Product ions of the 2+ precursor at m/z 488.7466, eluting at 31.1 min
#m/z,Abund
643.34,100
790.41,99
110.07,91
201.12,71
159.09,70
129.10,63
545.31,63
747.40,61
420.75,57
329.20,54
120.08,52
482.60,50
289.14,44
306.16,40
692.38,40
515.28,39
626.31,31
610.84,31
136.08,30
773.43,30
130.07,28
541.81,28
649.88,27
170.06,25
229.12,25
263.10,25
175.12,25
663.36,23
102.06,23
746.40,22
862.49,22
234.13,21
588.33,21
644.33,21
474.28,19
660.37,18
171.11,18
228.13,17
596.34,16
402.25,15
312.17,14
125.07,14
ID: WFQWPGR
Estimated probability: 0.99
Mods: none; Calculated monoisotopic mass: 975.4715 Da; Precursor error: +7.3 ppm; Bond coverage: 5 of 6; Protein match: Uroporphyrinogen decarboxylase (DEACI_3311, A0A8S0WHE5); Protein positions: 93-99; Precursor neutral mass: 975.479 Da
Fragment annotation: 643.34 = y5; 790.41 = y6; 159.09 = Imm-W; 329.20 = y3; 120.08 = Imm-F; 306.16 = a2; 515.28 = y4; 626.31 = y5-NH3; 175.12 = y1; 312.17 = y3-NH3

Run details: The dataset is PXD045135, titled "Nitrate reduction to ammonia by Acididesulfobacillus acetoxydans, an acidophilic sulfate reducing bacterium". This sample is of Acididesulfobacillus acetoxydans origin. Sample details: strain: DSM 29876; material: cells; medium: anoxic basal medium with glycerol and yeast extract; time: mid-exponential phase; treatment: nitrate as electron acceptor (20 mM nitrate). Cleaved with trypsin. Instrument: Orbitrap Exploris 480 (fragmentation by HCD).